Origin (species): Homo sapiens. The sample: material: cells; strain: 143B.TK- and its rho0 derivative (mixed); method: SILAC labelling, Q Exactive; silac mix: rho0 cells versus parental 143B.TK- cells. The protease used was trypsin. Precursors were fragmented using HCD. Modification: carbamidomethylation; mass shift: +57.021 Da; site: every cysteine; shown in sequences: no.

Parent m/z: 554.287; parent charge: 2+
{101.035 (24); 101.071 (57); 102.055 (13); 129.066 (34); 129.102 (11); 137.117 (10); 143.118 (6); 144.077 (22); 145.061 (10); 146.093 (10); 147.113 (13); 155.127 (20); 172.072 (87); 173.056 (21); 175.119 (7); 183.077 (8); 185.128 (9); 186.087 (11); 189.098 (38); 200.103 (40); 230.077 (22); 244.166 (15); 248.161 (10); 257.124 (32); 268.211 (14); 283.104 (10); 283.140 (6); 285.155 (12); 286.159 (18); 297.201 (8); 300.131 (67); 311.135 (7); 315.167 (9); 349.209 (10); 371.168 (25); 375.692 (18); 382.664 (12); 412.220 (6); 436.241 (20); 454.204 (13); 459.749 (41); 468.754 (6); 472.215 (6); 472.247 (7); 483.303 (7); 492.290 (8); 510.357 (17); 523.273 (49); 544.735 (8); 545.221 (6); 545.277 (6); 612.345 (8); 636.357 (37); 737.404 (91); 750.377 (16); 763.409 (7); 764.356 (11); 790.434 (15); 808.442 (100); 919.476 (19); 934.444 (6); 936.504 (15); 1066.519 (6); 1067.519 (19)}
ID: [+43.0058]-GAQATLSSTTK (near certain, 99%)
Calculated mass: 1106.5568 Da
Intensity explained: 61%
Protein match: Protein flightless-1 homolog (FLII, Q13045)
Species: Homo sapiens
Precursor neutral mass: 1106.559 Da
Order not shown by the fragments: none
Interpreted peaks:
147.113 y1
248.161 y2
349.209 y3
436.241 y4
523.273 y5
636.357 y6
737.404 y7
808.442 y8
936.504 y9
468.754 y9++
101.035 b1
172.072 b2
300.131 b3
371.168 b4
472.215 b5
129.102 y1-H2O
790.434 y8-H2O
919.476 y9-NH3
459.749 y9-H2O++
283.104 b3-NH3
454.204 b5-H2O
144.077 a2
545.277 prec-H2O++
200.103 internal-AQ
101.071 imm. Q